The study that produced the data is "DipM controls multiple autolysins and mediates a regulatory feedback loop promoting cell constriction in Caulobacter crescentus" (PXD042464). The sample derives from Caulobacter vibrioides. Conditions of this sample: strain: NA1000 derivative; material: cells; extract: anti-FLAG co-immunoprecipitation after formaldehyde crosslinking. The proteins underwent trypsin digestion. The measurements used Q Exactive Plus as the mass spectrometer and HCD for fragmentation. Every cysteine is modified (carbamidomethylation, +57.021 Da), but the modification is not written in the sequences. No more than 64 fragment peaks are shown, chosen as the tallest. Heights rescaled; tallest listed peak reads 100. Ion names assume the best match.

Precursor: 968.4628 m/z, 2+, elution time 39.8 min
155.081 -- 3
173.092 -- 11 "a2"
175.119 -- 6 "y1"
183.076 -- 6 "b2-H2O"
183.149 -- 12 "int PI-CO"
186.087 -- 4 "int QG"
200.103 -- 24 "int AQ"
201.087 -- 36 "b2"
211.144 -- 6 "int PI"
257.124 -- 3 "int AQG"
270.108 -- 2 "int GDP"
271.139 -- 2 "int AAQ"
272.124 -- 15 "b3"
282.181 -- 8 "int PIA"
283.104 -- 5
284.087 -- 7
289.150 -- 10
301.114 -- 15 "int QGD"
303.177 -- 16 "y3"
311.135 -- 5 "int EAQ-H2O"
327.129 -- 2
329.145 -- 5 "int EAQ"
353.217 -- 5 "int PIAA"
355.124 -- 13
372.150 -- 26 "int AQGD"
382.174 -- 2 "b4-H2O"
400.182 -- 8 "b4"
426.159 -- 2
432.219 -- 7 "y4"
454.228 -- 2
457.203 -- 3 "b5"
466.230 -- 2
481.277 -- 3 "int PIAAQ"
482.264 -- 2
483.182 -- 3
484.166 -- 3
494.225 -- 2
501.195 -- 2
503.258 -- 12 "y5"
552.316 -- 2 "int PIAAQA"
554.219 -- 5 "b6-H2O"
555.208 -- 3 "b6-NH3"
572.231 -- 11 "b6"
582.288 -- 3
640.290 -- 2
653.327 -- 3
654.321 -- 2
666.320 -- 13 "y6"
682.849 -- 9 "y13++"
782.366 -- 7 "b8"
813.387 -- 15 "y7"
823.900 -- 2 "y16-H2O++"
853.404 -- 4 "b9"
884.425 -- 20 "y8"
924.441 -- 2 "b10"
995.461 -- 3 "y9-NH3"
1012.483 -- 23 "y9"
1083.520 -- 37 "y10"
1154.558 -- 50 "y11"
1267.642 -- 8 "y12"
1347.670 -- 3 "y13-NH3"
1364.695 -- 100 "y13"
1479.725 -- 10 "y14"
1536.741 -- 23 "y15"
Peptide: AEAQGDPIAAQAFYAEGAR [0.99]
Modified residues: none | Formula: C84H126N24O29 | Theoretical neutral mass: 1934.9123 Da | Error: -0.6 ppm | Explained intensity: 89% | Bonds covered: 16 of 18 | From protein: Soluble lytic murein transglycosylase SdpA (sdpA, A0A0H3C7P1) | Taxon: Caulobacter vibrioides